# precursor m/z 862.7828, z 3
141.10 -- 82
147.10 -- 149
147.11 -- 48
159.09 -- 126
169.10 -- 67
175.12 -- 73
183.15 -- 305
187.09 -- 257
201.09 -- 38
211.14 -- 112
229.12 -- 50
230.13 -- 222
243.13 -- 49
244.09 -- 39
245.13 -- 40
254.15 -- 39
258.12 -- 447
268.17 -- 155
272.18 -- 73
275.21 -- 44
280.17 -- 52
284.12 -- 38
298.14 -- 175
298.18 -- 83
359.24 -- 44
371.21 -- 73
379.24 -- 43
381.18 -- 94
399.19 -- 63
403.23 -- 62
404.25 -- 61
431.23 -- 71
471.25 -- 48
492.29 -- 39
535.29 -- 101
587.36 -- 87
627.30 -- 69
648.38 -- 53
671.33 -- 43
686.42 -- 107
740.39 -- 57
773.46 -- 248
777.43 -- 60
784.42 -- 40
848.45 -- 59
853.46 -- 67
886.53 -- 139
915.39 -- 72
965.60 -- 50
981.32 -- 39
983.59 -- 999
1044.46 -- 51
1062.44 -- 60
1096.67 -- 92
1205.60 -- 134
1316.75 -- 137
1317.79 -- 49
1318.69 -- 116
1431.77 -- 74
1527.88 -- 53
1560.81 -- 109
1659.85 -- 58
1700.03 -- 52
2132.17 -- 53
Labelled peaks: 147.11 (y1 +K); 275.21 (y2 +K); 404.25 (y3 +E); 535.29 (y4 +M); 648.38 (y5 +L); 777.43 (y6 +E); 848.45 (y7 +A); 1205.60 (y10 +DEL); 1318.69 (y11 +L); 1431.77 (y12 +L); 1560.81 (y13 +E); 258.12 (b2 +AW); 371.21 (b3 +I); 230.13 (a2); 298.14 (PAE internal); 399.19 (PAET internal); 471.25 (ELLD internal); 627.30 (PAETVE internal); 159.09 (imm. W)
Matches:
1) AWIASPAETVELLDELAELMEKK - 99%
Molecular formula: C116H188N26O38S; Precursor error: -1.3 ppm; Matched intensity: 31%; Bonds covered: 13 of 22; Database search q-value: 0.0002; Precursor neutral mass: 2585.327 Da; Termini: one end was not made by the enzyme

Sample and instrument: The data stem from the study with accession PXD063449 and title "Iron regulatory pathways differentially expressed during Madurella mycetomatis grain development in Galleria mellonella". Sample species: Madurella mycetomatis. Digested with trypsin. Instrument: Q Exactive (fragmentation by HCD).